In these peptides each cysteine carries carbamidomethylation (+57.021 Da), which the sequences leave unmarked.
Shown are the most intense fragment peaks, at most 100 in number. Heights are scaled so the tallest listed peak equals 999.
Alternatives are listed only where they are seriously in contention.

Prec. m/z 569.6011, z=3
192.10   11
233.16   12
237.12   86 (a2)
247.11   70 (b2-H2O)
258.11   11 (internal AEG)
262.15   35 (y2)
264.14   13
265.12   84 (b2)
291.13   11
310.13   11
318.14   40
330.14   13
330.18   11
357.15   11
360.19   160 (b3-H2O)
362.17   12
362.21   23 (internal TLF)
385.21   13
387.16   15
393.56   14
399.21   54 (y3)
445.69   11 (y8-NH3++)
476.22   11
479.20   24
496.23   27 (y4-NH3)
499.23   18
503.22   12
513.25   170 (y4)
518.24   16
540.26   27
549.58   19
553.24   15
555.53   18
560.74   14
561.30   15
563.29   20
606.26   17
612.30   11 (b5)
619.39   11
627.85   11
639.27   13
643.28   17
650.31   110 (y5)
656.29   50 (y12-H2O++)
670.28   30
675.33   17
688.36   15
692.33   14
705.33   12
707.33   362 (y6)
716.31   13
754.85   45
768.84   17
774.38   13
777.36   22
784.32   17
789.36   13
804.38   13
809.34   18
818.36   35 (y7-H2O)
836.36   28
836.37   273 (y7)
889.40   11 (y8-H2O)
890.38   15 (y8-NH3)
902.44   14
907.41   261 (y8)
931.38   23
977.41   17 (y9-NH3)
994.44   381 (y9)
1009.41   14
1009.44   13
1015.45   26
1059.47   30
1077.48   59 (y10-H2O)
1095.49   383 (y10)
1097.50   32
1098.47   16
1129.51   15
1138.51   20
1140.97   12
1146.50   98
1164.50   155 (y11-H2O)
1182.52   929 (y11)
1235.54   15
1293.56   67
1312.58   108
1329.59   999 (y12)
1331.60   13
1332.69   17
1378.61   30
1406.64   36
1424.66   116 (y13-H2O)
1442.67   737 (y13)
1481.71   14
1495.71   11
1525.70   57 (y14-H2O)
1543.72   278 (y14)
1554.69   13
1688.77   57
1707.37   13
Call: YTLFSTSAEGHNHSR
Conf.: 0.99
Competing matches: none
Elemental formula: C73H107N23O25
Monoisotopic mass: 1705.7808 Da
Mass error: +0.4 ppm
Intensity explained: 80%
Cleavages seen: 13 of 14
Species: Mus musculus
Residues the ladder does not order: S14-R15

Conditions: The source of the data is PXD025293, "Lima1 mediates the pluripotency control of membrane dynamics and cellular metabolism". organism=Mus musculus. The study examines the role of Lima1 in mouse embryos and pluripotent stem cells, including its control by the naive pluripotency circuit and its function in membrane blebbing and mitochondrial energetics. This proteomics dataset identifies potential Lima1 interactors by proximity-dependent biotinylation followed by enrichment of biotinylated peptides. Sample conditions: treatment: proximity-dependent biotinylation of Lima1 interactors; extract: anti-biotin antibody enrichment of biotinylated peptides. Enzyme: trypsin. Instrument of acquisition: timsTOF Pro. Processing: isotope clusters collapsed and converted to charge 1; other peaks left as measured.